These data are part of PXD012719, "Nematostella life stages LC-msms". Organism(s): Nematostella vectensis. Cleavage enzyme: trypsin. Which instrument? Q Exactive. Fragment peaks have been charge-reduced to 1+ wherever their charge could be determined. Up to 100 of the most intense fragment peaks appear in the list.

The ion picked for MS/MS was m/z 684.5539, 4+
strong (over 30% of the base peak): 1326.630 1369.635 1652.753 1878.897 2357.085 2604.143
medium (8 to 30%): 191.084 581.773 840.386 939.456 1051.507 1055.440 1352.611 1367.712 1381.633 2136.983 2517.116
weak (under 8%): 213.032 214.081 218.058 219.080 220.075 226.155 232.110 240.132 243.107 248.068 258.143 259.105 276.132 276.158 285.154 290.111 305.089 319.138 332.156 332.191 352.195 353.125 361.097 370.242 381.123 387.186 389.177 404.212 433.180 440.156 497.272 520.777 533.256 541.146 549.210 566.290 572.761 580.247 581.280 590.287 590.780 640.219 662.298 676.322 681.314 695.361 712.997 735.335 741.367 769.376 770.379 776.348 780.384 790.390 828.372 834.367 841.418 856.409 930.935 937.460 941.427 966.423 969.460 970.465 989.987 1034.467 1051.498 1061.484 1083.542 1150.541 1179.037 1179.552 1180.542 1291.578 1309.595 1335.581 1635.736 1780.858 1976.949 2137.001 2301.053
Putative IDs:
1) MSC(+57.02)GYC(+57.02)VPKPSSPTKDC(+57.02)VDSFGQK - secure
Mods: carbamidomethylation on C3, carbamidomethylation on C6 and carbamidomethylation on C17 | Chemical formula: C114H179N31O39S4 | Precursor mass error: +0.2 ppm | Intensity explained: 35% | Bonds covered: 16 of 23 | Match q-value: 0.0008 | Taxon: Nematostella vectensis | Neutral mass: 2734.186 Da | Stretches of unproven order: P10-S12, P13-K15, D16-C17, G22-K24
Annotation: 191.084: a2, 219.080: b2, 240.132: y4^2+, 258.143: y2-17, 305.089: int SC(+57.02)G, 332.156: y6-18^2+, 332.191: y3, 361.097: b3-18, 381.123: int C(+57.02)GY, 497.272: int PKPSS, 566.290: y5, 681.314: y6, 712.997: y19^3+, 780.384: y7, 930.935: y17-17^2+, 939.456: y17^2+, 1055.440: y9, 1150.541: y20^2+, 1179.037: y21^2+, 1381.633: y12, 1635.736: y15-17, 1652.753: y15, 1780.858: y16, 1976.949: y18, 2137.001: y19, 2357.085: y21, 2517.116: y22, 2604.143: y23